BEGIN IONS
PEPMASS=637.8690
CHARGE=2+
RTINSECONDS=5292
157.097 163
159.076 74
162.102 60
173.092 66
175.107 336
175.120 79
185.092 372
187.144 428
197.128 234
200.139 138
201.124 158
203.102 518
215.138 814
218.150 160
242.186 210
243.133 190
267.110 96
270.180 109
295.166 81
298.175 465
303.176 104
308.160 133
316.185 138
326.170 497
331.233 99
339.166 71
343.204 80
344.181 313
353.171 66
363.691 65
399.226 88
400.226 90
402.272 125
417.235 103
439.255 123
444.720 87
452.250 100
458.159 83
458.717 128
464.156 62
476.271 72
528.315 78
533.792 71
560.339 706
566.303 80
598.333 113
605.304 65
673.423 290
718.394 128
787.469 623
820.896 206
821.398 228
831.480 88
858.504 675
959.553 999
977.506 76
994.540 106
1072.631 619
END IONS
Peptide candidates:
#1 TTLTANIGTALAK | very high
Mods: none
Elemental formula: C55H99N15O19
Monoisotopic mass: 1273.7242 Da
Mass error: -0.6 ppm
Intensity explained: 66%
Bonds covered: 9 of 12
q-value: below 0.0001
Measured neutral mass: 1273.723 Da
What each peak is: 159.08 is int GT; 173.09 is int TA; 175.11 is a2; 185.09 is b2-H2O; 187.14 is int TL-CO; 197.13 is int TL-H2O; 200.14 is y2-H2O; 201.12 is y2-NH3; 203.10 is b2; 215.14 is int TL; 218.15 is y2; 298.18 is b3-H2O; 316.19 is b3; 331.23 is y3; 399.23 is b4-H2O; 402.27 is y4; 417.24 is b4; 560.34 is y6; 673.42 is y7; 787.47 is y8; 858.50 is y9; 959.55 is y10; 1072.63 is y11

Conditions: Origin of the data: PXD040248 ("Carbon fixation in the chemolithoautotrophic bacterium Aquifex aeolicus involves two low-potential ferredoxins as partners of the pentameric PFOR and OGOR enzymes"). Sample organism: Aquifex aeolicus. Experimental condition: strain: VF5; material: cells; medium: SME mineral medium with H2/CO2 and thiosulfate; time: late exponential phase; extract: soluble fraction. Proteins were proteolysed with trypsin. MS/MS on Q Exactive, fragmentation by HCD.